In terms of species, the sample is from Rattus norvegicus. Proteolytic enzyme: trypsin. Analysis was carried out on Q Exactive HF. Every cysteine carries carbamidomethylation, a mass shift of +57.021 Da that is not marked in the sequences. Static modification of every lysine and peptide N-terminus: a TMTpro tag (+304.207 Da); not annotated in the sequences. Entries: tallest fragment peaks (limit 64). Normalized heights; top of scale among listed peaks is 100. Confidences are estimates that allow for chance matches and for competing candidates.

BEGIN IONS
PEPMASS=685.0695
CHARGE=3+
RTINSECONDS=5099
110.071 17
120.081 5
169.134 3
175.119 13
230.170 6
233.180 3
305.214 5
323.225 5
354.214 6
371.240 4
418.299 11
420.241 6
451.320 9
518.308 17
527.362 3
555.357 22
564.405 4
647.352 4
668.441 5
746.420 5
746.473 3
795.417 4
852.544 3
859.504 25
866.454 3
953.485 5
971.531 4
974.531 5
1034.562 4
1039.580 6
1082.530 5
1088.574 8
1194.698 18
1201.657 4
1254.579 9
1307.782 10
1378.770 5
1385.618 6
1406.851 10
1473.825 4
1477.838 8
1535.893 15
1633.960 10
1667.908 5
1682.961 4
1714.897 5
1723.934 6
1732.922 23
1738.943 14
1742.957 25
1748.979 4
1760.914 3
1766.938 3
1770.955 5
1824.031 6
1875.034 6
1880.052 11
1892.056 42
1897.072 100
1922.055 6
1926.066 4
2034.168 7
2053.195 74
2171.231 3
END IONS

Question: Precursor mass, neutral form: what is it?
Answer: 2052.187 Da, calculated as (m/z − 1.00728) × 3.

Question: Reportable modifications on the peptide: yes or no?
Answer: None.

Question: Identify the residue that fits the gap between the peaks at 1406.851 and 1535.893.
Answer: The gap comes to 129.042. The residue that fits is glutamate (E), residue mass 129.043.

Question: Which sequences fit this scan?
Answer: DKINDLVEFPVR
Conf.: 99%

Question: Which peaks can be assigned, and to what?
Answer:
  175.119 y1
  371.240 y3
  518.308 y4
  647.352 y5
  746.420 y6
  859.504 y7
  974.531 y8
  1088.574 y9
  1201.657 y10
  1633.960 y11
  420.241 b1
  852.544 b2
  1194.698 b5
  1307.782 b6
  1406.851 b7
  1535.893 b8
  1682.961 b9
  354.214 y3-NH3
  2053.195 precursor
  120.081 F immonium
  305.214 cleaved tag

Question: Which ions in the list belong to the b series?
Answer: b1, b2, b5, b6, b7, b8 and b9.

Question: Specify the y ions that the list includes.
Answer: y1, y3, y4, y5, y6, y7, y8, y9, y10 and y11.

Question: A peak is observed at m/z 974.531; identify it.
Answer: At m/z 974.531: y8, corresponding to the last 8 residues (DLVEFPVR), charge 1+.

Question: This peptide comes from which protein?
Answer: Ubiquitin carboxyl-terminal hydrolase 19 (Usp19, Q6J1Y9), residues 1158 to 1169.